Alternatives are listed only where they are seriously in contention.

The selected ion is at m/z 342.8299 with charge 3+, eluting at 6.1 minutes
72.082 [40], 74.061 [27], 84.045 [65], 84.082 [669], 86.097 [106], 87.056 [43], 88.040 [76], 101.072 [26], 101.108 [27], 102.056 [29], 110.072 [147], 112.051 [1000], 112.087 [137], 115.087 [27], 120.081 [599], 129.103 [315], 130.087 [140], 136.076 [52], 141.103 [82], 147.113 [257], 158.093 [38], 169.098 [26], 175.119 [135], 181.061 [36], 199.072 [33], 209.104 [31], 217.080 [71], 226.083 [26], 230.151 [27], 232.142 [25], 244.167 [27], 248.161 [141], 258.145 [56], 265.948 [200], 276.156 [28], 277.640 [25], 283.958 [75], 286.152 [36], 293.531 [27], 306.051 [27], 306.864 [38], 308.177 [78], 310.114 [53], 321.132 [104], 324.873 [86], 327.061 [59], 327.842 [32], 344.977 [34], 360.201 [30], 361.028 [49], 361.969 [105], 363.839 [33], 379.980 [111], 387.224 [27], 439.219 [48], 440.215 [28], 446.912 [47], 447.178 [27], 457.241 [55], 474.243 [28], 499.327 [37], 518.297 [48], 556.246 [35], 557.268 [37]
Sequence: FNAHHGDTK
ID confidence: very likely
Chemical formula: C44H63N15O14 | Cleavages seen: 3 of 8 | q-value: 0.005 | Precursor neutral mass: 1025.468 Da
Annotation: imm. K-NH3 at 84.082 | imm. F at 120.081 | y1-H2O at 129.103 | y1 at 147.113 | imm. H at 110.072 | y2 at 248.161 | y1-NH3 at 130.087 | imm. D at 88.040 | int. HGD at 310.114 | imm. N at 87.056 | y5 at 557.268 | y1++ at 74.061 | y2-H2O at 230.151 | imm. K at 101.108 | int. HHGD at 447.178

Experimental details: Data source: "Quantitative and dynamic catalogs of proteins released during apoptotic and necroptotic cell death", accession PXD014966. Sampled organism(s): Homo sapiens. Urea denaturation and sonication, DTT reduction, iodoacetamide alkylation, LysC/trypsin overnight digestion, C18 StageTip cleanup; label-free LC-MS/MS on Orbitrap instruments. Cleavage enzyme: trypsin. Fragmentation = HCD.